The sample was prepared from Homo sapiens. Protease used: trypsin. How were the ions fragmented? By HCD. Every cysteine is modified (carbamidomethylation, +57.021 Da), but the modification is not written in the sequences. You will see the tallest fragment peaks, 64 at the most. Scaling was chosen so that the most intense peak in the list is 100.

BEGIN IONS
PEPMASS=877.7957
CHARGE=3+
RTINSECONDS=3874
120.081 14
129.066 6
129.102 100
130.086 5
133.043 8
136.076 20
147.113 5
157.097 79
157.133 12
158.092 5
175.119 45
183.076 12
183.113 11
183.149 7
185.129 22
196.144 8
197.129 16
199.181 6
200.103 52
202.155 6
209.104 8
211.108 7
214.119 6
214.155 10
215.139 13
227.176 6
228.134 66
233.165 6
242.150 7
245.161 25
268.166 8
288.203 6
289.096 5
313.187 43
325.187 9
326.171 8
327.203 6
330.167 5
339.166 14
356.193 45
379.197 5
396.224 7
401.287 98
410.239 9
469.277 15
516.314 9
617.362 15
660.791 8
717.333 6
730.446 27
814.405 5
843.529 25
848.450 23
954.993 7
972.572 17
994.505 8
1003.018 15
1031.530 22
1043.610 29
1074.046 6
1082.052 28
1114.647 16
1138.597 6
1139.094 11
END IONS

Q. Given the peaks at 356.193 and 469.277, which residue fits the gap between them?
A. A difference of 113.084 is observed; it matches leucine or isoleucine (L/I), residue mass 113.084.

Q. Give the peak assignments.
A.
mz,ion
175.119,y1
288.203,y2
401.287,y3
516.314,y4
617.362,y5
730.446,y6
843.529,y7
972.572,y8
1043.610,y9
1114.647,y10
848.450,y14^2
1003.018,y17^2
1031.530,y18^2
1082.052,y19^2
1138.597,y20^2
157.097,b1
228.134,b2
356.193,b3
469.277,b4
158.092,y1-NH3
994.505,y17-NH3^2
339.166,b3-NH3
129.102,a1
197.129,int(IT-H2O)
199.181,int(II-CO)
200.103,int(AQ)
209.104,int(HA)
214.155,int(QI-CO)
215.139,int(IT)
227.176,int(II)
242.150,int(QI)
289.096,int(CQ)
313.187,int(AQI)
330.167,int(ITD)
133.043,Imm-C(cam)
1139.094,y20^2 13C

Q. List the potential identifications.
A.
1. (carb)-IAQITGPPDRCQHAAEIITDLLR (confidence 0.99)

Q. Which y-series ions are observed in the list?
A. y1, y2, y3, y4, y5, y6, y7, y8, y9, y10, y14, y17, y18, y19 and y20.

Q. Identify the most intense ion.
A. The signal at m/z 129.102 is annotated a1: the first residue (I), charge 1+, minus CO.

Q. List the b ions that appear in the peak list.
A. b1, b2, b3 and b4.

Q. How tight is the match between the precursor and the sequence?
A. The mass error is +2.1 ppm, as the calculated m/z is 877.7939.